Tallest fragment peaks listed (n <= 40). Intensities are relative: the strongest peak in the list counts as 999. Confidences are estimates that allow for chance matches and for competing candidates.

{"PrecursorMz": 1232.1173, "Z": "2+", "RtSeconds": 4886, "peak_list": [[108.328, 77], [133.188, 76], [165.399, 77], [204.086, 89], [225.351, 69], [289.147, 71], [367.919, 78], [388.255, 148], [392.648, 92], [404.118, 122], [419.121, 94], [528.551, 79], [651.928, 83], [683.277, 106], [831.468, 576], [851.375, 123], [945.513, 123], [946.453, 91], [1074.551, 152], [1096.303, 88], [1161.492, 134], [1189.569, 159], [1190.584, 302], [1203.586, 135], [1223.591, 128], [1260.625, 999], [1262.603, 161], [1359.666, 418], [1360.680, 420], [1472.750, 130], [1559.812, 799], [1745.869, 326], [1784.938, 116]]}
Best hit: VSNGAGTMSVSLVADENPFAQGALK - good, 90%
Modified residues: none; Elemental formula: C105H171N29O37S; Theoretical neutral mass: 2462.2111 Da; Bond coverage: 10 of 24; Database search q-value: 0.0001; From protein: Gelsolin (GSN, P06396); Species: Homo sapiens
Identified fragments: 388.255 (y4); 831.468 (y8); 945.513 (y9); 1074.551 (y10); 1189.569 (y11); 1203.586 (b13); 1223.591 (precursor-17(2+)); 1260.625 (y12); 1359.666 (y13); 1360.680 (y13 M+1); 1472.750 (y14); 1559.812 (y15); 1745.869 (y17)

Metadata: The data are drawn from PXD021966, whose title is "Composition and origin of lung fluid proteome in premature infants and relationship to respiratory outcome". In terms of species, the sample is from Homo sapiens. Enzyme: trypsin. These are HCD spectra acquired on Q Exactive.